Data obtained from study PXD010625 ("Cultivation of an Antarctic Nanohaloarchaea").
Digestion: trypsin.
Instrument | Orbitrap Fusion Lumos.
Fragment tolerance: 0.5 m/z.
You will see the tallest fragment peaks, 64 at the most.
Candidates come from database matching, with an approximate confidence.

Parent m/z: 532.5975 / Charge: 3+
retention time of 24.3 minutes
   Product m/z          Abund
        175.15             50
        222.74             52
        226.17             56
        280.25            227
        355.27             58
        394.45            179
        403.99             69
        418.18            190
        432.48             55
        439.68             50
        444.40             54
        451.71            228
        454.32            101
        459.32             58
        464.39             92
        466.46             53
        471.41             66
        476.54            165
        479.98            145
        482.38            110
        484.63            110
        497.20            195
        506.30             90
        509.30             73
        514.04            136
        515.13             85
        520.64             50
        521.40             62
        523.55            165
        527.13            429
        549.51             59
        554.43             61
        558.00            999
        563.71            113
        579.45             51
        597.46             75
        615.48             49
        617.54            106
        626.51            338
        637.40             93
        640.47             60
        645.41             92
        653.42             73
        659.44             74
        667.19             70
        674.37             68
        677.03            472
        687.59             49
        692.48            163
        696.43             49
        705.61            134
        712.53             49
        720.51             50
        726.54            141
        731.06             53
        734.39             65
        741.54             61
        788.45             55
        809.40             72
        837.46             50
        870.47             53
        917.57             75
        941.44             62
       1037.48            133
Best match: GSVTHPDDLDDRIR
Confidence: secure
Modifications: none; Precursor mass error: +0.5 ppm; Intensity explained: 52%; Cleavages seen: 11 of 13; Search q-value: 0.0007; Precursor neutral mass: 1594.771 Da; Order not shown by the fragments: R12-I13
Peak annotations: 175.15 is y1 | 444.40 is y3 | 222.74 is y3(2+) | 280.25 is y4(2+) | 674.37 is y5 | 394.45 is y6(2+) | 509.30 is y8(2+) | 558.00 is y9(2+) | 626.51 is y10(2+) | 418.18 is y10(3+) | 677.03 is y11(2+) | 726.54 is y12(2+) | 484.63 is y12(3+) | 514.04 is y13(3+) | 482.38 is b5 | 579.45 is b6 | 809.40 is b8 | 1037.48 is b10 | 617.54 is y10-18(2+) | 226.17 is b3-18 | 454.32 is a5 | 451.71 is y7(2+) or y11(3+)